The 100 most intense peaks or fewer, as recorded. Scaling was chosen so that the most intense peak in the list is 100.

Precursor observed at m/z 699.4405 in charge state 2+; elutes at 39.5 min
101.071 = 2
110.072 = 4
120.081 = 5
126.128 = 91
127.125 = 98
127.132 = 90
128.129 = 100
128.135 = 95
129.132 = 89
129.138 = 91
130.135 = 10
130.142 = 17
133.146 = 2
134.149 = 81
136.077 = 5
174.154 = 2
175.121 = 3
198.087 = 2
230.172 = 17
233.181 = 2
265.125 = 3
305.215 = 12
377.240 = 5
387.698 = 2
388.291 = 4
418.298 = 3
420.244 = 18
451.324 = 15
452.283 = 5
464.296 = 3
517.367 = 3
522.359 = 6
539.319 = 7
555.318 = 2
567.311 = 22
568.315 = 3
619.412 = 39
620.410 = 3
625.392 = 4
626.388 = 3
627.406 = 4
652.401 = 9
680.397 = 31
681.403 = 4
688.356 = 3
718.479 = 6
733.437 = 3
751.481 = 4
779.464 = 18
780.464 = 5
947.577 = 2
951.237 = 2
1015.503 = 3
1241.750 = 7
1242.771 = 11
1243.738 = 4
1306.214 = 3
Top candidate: (+304.21)-DFIVPAK(+304.21)
Conf.: 0.95
Modified residues: a TMTpro tag on the N-terminus and a TMTpro tag on K7; Molecular formula: C54[13C]14H110N10[15N]4O16; Error: +6.4 ppm; Explained intensity: 88%; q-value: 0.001; Precursor neutral mass: 1396.866 Da; Order taken from the database: none
Fragment matches: 120.081 is imm(F), 126.128 is reporter, 127.125 is reporter, 127.132 is reporter, 128.129 is reporter, 128.135 is reporter, 129.132 is reporter, 129.138 is reporter, 130.135 is reporter, 130.142 is reporter, 133.146 is reporter, 134.149 is reporter, 305.215 is cleaved tag, 420.244 is b1, 451.324 is y1, 522.359 is y2, 539.319 is a2, 567.311 is b2, 568.315 is b2 13C, 619.412 is y3, 652.401 is a3, 680.397 is b3, 681.403 is b3 13C, 718.479 is y4, 779.464 is b4, 780.464 is b4 13C

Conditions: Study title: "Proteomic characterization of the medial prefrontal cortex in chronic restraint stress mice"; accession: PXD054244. Origin (species): Mus musculus. The sample: material: medial prefrontal cortex. Enzyme used for proteolysis: trypsin. These spectra were measured on Orbitrap Fusion Lumos.